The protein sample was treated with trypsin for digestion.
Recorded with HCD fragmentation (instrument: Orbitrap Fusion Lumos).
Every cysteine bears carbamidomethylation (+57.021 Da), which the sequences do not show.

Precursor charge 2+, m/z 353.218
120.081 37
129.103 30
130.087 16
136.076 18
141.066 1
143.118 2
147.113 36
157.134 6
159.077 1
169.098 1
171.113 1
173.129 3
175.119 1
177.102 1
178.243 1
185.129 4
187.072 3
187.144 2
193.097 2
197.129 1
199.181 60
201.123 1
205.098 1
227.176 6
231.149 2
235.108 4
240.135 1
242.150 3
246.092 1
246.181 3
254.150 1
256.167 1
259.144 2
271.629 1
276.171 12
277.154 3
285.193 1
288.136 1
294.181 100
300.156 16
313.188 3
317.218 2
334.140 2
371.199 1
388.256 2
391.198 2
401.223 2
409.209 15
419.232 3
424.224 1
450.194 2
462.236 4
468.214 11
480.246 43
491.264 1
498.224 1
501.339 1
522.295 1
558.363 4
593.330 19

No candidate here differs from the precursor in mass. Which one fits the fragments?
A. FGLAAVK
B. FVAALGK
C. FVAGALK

The answer is A, FGLAAVK. b and y ion matches: 7 for A, 4 for B and 3 for C.

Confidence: 0.99
Ion assignments:
* 120.08 = immonium F
* 129.10 = y1-H2O
* 130.09 = y1-NH3
* 147.11 = y1
* 177.10 = a2
* 205.10 = b2
* 242.15 = int. GLA
* 246.18 = y2
* 256.17 = int. LAA
* 313.19 = int. GLAA
* 317.22 = y3
* 388.26 = y4
* 501.34 = y5
* 558.36 = y6